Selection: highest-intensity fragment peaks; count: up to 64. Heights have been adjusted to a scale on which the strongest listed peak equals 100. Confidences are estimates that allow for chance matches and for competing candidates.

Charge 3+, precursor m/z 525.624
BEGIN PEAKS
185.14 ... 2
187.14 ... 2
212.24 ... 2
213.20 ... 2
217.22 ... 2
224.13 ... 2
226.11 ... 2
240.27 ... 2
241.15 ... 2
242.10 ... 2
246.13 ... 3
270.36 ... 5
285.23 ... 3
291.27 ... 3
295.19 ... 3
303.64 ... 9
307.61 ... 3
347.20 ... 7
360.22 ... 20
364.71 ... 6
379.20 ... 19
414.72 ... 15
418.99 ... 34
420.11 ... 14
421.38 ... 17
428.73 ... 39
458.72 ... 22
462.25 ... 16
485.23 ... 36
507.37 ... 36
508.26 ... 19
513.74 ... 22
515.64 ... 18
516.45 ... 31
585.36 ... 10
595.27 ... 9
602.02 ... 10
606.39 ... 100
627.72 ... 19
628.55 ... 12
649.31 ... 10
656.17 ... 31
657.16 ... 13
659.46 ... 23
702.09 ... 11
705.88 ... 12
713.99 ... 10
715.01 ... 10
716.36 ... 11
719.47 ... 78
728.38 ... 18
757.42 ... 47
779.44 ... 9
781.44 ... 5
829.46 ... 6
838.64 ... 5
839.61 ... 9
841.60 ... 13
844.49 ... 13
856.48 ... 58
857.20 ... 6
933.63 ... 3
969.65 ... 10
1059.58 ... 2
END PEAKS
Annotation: 246.13 -> y2 | 303.64 -> y5^2 | 347.20 -> y3 | 360.22 -> y6^2 | 379.20 -> b7^2 | 428.73 -> b8^2 | 485.23 -> b9^2 | 507.37 -> y4 | 585.36 -> b5 | 606.39 -> y5 | 705.88 -> b13-H2O^2 | 719.47 -> y6 | 757.42 -> b7 | 856.48 -> b8 | 933.63 -> y8 | 969.65 -> b9
Proposed peptide: (+57.02)-KTANIGDVIVC(+57.02)TVK (confidence 40%) or K(+57.02)TANIGDVIVC(+57.02)TVK (confidence 5%)
The doubt is over which residue is modified.
Precursor neutral mass: 1573.850 Da

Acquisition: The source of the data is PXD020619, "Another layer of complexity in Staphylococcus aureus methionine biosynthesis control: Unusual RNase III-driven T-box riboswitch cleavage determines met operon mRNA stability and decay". The sample analysed here came from Staphylococcus aureus subsp. aureus str. Newman. Recorded for this sample: strain: Newman; material: cells; medium: chemically defined medium without methionine; treatment: methionine addition after methionine deprivation; dose: 10 mM methionine. The digestion used trypsin. Expect fragment mass errors of up to 0.5 m/z.